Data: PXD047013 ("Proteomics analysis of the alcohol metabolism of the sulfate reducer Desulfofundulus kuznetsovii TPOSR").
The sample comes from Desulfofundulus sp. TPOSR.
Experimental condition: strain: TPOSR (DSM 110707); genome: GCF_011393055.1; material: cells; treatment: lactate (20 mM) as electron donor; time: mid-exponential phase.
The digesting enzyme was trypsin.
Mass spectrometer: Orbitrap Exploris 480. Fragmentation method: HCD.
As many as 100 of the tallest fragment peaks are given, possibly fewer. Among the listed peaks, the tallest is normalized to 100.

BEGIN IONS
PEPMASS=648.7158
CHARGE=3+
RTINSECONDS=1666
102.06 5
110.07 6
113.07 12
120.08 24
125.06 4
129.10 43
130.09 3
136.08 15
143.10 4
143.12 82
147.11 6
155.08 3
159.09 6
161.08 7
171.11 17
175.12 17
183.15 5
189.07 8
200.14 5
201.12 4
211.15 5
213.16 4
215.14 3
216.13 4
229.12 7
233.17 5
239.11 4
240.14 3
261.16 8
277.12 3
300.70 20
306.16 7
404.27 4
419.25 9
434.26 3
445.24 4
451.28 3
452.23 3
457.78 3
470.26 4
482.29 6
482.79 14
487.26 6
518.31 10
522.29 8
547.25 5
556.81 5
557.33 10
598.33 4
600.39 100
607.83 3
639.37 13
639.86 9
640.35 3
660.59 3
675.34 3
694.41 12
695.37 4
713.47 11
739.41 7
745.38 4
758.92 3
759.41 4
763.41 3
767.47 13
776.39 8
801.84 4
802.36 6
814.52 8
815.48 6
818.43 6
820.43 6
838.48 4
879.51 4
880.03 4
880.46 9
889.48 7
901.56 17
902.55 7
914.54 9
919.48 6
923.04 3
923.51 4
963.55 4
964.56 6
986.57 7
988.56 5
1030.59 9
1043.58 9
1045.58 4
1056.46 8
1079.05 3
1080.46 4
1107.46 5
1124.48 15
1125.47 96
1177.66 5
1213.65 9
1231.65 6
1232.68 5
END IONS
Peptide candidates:
- VSKLEPLFESTIPVTKR: 0.99
Molecular formula: C89H150N22O26; Precursor mass error: +8.4 ppm; Bond coverage: 12 of 16; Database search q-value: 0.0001; Measured neutral mass: 1943.126 Da; Stretches of unproven order: K3-L4, P6-L7, P13-V14, T15-K16
Peak identities: 175.12 is y1 | 404.27 is y3 | 600.39 is y5 | 300.70 is y5++ | 713.47 is y6 | 814.52 is y7 | 901.56 is y8 | 451.28 is y8++ | 1030.59 is y9 | 1177.66 is y10 | 694.41 is y12++ | 758.92 is y13++ | 879.51 is y15++ | 923.04 is y16++ | 557.33 is b5 | 767.47 is b7 | 914.54 is b8 | 457.78 is b8++ | 1043.58 is b9 | 522.29 is b9++ | 1231.65 is b11 | 556.81 is b10-H2O++ | 1213.65 is b11-H2O | 487.26 is internal EPLF | 675.34 is internal PLFEST | 102.06 is immonium E | 120.08 is immonium F